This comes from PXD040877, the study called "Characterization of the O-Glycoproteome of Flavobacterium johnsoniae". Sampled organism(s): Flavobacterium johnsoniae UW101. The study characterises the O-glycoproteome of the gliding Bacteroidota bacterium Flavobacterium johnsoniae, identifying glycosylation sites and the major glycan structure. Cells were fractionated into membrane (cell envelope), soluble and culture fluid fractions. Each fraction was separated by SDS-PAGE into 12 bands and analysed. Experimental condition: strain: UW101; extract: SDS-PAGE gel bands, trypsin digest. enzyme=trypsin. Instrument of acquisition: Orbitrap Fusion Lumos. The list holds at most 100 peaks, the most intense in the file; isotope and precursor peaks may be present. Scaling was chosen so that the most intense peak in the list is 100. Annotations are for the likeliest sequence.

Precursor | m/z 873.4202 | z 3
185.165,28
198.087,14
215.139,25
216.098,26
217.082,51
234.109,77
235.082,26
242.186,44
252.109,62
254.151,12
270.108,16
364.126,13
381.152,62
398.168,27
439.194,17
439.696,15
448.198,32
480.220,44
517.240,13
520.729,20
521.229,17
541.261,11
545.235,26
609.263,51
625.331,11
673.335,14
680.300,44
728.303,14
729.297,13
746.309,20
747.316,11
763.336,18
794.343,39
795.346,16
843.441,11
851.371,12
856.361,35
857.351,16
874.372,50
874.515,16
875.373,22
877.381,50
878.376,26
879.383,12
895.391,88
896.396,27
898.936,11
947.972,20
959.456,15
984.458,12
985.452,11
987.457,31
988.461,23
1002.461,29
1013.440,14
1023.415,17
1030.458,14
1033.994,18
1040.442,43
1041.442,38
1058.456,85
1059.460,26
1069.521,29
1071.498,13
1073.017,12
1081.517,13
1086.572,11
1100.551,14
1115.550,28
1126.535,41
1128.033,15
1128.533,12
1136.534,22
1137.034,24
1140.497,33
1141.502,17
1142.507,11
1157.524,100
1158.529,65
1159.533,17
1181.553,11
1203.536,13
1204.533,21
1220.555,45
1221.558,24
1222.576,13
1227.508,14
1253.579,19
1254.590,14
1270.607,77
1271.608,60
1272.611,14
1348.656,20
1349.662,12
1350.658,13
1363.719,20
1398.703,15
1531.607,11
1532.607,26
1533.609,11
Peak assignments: y2 +TN at 234.109 | y12 at 1220.555 | y13 +K at 1348.656 | b2 +NH at 252.109 | b3 +E at 381.152 | b4 +V at 480.220 | b5 +E at 609.263 | b6 +A at 680.300 | b7 +N at 794.343 | b8 +T at 895.391 | b8^2+ at 448.198 | b9 +Y at 1058.456 | b10 +V at 1157.524 | b11 +L at 1270.607 | b12 +K at 1398.703 | b21^2+ at 1136.534 | y2-18 at 216.098 | y2-17 at 217.082 | y12-17 at 1203.536 | b2-17 at 235.082 | b3-17 at 364.126 | b8-18 at 877.381 | b8-18^2+ at 439.194 | b9-18 at 1040.442 | b9-18^2+ at 520.729 | b10-17 at 1140.497 | b11-17 at 1253.579 | b21-17^2+ at 1128.033 | a9 at 1030.458 | IT internal at 215.139 | LK internal at 242.186 | PGD internal at 270.108 | PGDQ internal at 398.168 | PGDQF internal at 545.235 | b8-18^2+ M+1 at 439.696 | b9-18^2+ M+1 at 521.229 | b7 M+1 at 795.346 | b8-18 M+1 at 878.376 | b8-18 M+2 at 879.383 | b8 M+1 at 896.396 | b9-18 M+1 at 1041.442 | b9 M+1 at 1059.460 | b21-17^2+ M+1 at 1128.533 | b21^2+ M+1 at 1137.034 | b10-17 M+1 at 1141.502 | b10-17 M+2 at 1142.507 | b10 M+1 at 1158.529 | b10 M+2 at 1159.533 | y12 M+1 at 1221.558 | b11-17 M+1 at 1254.590 | b11 M+1 at 1271.608 | b11 M+2 at 1272.611 | y13 M+1 at 1349.662 | y13 M+2 at 1350.658
Top candidate: NHEVEANTYVLKPGDQFGGSQITN
Chance of being right: 99%
Runners-up: none
Molecular formula: C113H172N32O40 | Monoisotopic mass: 2617.2409 Da | Precursor error: -0.8 ppm | Backbone bonds with an ion: 13 of 23 | Species: Flavobacterium johnsoniae | Neutral mass: 2617.239 Da | Order not shown by the fragments: N1-H2, P13-Q21, T23-N24